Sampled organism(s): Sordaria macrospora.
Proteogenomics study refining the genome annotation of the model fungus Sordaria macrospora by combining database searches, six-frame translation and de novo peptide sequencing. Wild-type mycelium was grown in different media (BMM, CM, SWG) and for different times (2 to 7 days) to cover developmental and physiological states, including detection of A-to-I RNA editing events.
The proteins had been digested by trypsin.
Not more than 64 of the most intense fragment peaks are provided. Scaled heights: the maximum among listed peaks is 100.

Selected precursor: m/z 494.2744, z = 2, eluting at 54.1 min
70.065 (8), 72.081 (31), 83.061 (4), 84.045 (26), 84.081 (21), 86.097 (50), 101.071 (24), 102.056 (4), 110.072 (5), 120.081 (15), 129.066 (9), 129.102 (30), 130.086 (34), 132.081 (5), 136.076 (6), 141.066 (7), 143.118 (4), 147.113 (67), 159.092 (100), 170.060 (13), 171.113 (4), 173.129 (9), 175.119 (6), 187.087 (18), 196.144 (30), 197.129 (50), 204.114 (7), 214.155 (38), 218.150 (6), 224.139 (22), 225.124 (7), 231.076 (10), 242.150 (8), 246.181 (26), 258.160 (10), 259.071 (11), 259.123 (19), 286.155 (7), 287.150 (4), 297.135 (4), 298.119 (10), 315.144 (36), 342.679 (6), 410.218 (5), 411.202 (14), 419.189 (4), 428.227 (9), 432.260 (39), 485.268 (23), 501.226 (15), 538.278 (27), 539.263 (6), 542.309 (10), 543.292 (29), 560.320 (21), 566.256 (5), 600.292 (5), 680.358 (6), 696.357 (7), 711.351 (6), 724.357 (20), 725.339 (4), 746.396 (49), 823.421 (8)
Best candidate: QLWQWVK (99%)
Mods: none | Molecular formula: C49H70N12O10 | Monoisotopic mass: 986.5338 Da | Backbone bonds with an ion: 5 of 6 | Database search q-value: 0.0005 | From protein: Malate synthase (SMACR_05223, A0A8S8ZTF3) | Location: 459-465 | Organism: Sordaria macrospora | Order not shown by the fragments: Q1-L2
Ions assigned:
- 72.081: imm. V
- 84.045: imm. Q-NH3
- 84.081: imm. K-NH3
- 86.097: imm. L/I
- 101.071: a1
- 129.102: y1-H2O
- 130.086: y1-NH3
- 147.113: y1
- 159.092: imm. W
- 214.155: a2
- 224.139: b2-H2O
- 225.124: b2-NH3
- 242.150: b2
- 246.181: y2
- 258.160: internal WV-CO
- 286.155: internal WV
- 287.150: internal WQ-CO
- 315.144: internal WQ
- 410.218: b3-H2O
- 411.202: b3-NH3
- 428.227: b3
- 432.260: y3
- 485.268: prec-H2O 2+
- 501.226: internal WQW
- 538.278: b4-H2O
- 539.263: b4-NH3
- 542.309: y4-H2O
- 543.292: y4-NH3
- 560.320: y4
- 600.292: internal WQWV
- 724.357: b5-H2O
- 725.339: b5-NH3
- 746.396: y5
- 823.421: b6-H2O